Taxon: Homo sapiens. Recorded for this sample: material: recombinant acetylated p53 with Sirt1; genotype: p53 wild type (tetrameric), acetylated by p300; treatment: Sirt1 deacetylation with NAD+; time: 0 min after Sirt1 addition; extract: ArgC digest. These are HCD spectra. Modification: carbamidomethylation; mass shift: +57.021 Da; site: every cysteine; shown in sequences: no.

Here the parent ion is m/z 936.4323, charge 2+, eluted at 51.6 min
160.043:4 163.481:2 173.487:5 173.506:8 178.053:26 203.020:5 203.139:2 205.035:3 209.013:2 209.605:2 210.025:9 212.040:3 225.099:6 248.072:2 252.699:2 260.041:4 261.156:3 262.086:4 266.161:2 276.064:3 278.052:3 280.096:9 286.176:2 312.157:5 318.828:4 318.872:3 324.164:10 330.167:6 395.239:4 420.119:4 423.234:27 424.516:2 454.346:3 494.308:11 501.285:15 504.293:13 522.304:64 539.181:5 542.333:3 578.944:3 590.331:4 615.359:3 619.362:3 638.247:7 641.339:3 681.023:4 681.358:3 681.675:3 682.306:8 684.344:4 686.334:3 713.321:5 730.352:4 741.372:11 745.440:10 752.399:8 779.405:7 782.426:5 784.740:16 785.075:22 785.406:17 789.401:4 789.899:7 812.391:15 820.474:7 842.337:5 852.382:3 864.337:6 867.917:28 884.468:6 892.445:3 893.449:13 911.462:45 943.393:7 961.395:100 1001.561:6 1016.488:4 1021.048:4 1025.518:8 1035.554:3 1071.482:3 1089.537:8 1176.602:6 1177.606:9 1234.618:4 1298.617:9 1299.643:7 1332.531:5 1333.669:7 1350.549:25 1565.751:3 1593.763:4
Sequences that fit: {"HSVVVPYEPPEVGSDCT": 0.99}
Molecular formula: C81H122N20O29S | Error: +5.0 ppm | Intensity explained: 49% | Backbone bonds with an ion: 11 of 16 | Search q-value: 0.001 | Species: Homo sapiens | Peptide ends: one end was not made by the enzyme | Residues the ladder does not order: H1-S2, P10-E11, G13-D15, C16-T17
Peak identities:
mz,ion
225.10,b2
248.07,DC-CO internal
262.09,y2-H2O
276.06,DC internal
280.10,y2
286.18,SVV internal
324.16,b3
395.24,a4
420.12,GSDC internal
423.23,b4
494.31,a5
504.29,b5-H2O
522.30,b5
539.18,y5
619.36,b6
638.25,y6
730.35,b14-H2O++
782.43,b7
864.34,y8
893.45,b8-H2O
911.46,b8
943.39,y9-H2O
961.40,y9
1234.62,b11
1332.53,y12-H2O
1333.67,b12
1350.55,y12